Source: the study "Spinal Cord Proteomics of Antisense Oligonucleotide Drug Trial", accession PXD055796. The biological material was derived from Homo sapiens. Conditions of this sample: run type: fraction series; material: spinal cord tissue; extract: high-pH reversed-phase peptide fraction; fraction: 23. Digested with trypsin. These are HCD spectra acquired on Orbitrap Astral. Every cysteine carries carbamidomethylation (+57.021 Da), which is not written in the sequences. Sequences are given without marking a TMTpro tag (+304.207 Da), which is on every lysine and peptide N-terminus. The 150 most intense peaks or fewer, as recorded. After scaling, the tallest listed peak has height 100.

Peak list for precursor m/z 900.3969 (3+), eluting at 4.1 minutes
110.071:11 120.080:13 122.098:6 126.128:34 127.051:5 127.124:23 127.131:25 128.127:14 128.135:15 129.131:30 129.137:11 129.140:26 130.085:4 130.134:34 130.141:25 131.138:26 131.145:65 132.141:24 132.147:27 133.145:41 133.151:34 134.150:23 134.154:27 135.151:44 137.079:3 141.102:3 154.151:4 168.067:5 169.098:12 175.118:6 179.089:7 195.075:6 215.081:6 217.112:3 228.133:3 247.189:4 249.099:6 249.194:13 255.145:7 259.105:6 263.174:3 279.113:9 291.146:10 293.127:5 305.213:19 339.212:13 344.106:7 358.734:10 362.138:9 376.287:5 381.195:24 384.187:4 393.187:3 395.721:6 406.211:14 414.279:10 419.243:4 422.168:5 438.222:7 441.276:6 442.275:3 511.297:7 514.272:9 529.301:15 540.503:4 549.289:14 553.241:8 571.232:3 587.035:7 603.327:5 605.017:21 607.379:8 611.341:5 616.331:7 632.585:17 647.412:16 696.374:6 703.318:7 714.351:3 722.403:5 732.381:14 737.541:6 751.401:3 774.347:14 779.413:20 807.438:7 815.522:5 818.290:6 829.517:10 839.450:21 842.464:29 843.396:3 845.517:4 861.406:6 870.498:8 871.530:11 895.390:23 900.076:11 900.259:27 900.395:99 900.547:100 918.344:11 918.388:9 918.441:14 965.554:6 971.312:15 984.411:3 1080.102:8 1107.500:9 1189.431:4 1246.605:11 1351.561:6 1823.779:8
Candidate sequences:
1. HSSYPAGTEDDEGMGEEPSPFR - 0.90
PTMs: only the fixed ones
Formula: C108[13C]7H168N28[15N]2O43S
Share of listed intensity explained: 54%
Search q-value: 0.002
Neutral mass: 2698.169 Da
Order not shown by the fragments: H1-S2, P5-M14, P18-S19, P20-F21
Ion assignments: {"175.118": "y1+", "419.243": "y3+", "603.327": "y5+", "732.381": "y6+", "861.406": "y7+", "918.441": "y8+", "529.301": "b2+", "616.331": "b3+", "779.413": "b4+", "984.411": "b16++", "714.351": "y6-H2O+", "843.396": "y7-H2O+", "511.297": "b2-H2O+", "381.195": "b4-H2O++", "414.279": "a1+", "751.401": "a4+", "900.395": "parent+++", "571.232": "internal PAGTED", "110.071": "imm. H", "120.080": "imm. F", "305.213": "intact tag", "126.128": "reporter ion", "127.124": "reporter ion", "127.131": "reporter ion", "128.127": "reporter ion", "128.135": "reporter ion", "129.131": "reporter ion", "129.137": "reporter ion", "129.140": "reporter ion", "130.134": "reporter ion", "130.141": "reporter ion", "131.138": "reporter ion", "131.145": "reporter ion", "132.141": "reporter ion", "132.147": "reporter ion", "133.145": "reporter ion", "133.151": "reporter ion", "134.150": "reporter ion", "134.154": "reporter ion", "135.151": "reporter ion"}